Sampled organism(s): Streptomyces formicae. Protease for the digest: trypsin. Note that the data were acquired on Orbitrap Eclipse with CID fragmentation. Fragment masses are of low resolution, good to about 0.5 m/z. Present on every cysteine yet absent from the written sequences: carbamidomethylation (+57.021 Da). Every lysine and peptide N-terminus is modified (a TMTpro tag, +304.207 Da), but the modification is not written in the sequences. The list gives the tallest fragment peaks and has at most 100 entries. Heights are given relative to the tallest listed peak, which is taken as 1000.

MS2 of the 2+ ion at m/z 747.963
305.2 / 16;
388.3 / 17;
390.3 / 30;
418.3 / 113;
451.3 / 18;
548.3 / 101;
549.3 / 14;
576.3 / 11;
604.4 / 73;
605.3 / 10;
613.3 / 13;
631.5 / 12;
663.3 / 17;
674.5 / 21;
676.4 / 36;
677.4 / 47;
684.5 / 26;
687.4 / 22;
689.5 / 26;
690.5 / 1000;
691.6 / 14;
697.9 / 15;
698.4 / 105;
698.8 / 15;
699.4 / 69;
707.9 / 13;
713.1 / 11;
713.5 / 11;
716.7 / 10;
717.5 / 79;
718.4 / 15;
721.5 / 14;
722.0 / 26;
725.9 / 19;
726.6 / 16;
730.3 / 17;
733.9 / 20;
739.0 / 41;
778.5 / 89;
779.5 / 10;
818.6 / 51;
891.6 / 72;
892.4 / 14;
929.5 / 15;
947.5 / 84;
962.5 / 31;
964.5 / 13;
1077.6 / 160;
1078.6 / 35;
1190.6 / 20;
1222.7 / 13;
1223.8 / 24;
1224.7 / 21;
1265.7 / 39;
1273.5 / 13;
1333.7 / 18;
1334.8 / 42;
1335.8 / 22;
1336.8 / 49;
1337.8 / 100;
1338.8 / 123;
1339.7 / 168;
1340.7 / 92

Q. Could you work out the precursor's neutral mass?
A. Subtract 1.00728 from the m/z and multiply the result by 2: 1493.911 Da.

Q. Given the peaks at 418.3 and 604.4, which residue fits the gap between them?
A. Gap: 186.1 | Match: tryptophan (W) | Residue mass: 186.1

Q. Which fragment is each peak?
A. y(2) 548.3 | y(3) 677.4 | y(4) 778.5 | y(5) 891.6 | y(6) 1077.6 | b(1) 418.3 | b(2) 604.4 | b(3) 717.5 | b(4) 818.6 | b(5) 947.5 | b(6)(2+) 690.5 | a(1) 390.3 | a(3) 689.5 | precursor-H2O(2+) 739.0 | y(2)+i 549.3 | b(2)+i 605.3 | b(3)+i 718.4 | y(4)+i 779.5 | y(5)+i 892.4 | y(6)+i 1078.6

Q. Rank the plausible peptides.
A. {"LWLTEKP": "99%"}

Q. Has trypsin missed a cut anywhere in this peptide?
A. There are none.

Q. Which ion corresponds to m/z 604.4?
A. mz=604.4; ion=b(2); description=the first 2 residues (LW), charge 1+

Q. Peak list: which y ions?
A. y2, y3, y4, y5 and y6.